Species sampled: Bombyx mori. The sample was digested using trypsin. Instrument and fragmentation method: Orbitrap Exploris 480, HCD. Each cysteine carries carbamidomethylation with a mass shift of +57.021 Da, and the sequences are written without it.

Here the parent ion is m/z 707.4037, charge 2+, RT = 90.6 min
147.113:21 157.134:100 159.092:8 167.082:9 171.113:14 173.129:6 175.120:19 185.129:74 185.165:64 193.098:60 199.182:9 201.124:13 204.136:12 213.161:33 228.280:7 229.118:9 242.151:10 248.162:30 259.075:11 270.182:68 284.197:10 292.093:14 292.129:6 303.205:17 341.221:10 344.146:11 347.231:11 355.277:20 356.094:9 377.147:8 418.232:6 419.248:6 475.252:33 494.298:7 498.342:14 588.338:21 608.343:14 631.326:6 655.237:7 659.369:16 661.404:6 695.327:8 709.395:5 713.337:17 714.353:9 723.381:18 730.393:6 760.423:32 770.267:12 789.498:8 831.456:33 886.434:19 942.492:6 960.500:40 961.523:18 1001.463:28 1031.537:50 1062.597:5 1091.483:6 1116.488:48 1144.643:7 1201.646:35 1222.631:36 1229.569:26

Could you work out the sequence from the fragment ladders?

The precursor sits at m/z 707.4037 with charge 2+, so the neutral mass is 1412.793 Da.

From a start of water plus a proton (19.018), the y ions read from the C-terminal end:
y1 147.113: +128.095 = K
y2 204.136: +57.023 = G
y3 303.205: +99.069 = V
y4 418.232: +115.027 = D
y5 475.252: +57.020 = G
y6 588.338: +113.086 = L/I
y7 659.369: +71.031 = A
y8 760.423: +101.054 = T
y9 831.456: +71.033 = A
y10 960.500: +129.044 = E
y11 1031.537: +71.037 = A
y13 1201.646: +170.109 = a gap that fits A + V, or G + L/I (order open)
Subtracting the last y ion from MH+: 212.15 = a gap that fits L/I + V (order open)

Beginning at a proton (1.007), read the b ions from the N-terminus:
b2 213.161: +212.154 = a gap that fits L/I + V (order open)
b3 270.182: +57.021 = G

Between the cleavages of b 270.182 and y 1031.537, by the precursor mass: 113.09 = L/I

These singly charged ions give only part of the sequence: (212.154 Da)GLAEATALGDVGK. Each L may be isoleucine.

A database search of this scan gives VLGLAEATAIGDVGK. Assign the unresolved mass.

VL weighs 212.152, for the gap of 212.154.
Its calculated mass is 1412.787 Da, and the precursor gives 1412.793.

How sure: almost certain
Labelled peaks:
b3 270.182
a2 185.165
y11 1031.537
y10 960.500
y13 1201.646
y9 831.456
b2 213.161
y5 475.252
y8 760.423
y1 147.113
y6 588.338
y3 303.205
y7 659.369
y2 204.136
LGL internal 284.197
GLA internal 242.151
y4 418.232
y10-H2O 942.492
Probable second peptide in the scan: ALLDDYDNFVTK, charge 2, m/z 707.35; its peaks: b2 185.129, y2 248.162, y3 347.231, y4 494.298, y5 608.343, y7 886.434, y8 1001.463, y9 1116.488, y10 1229.569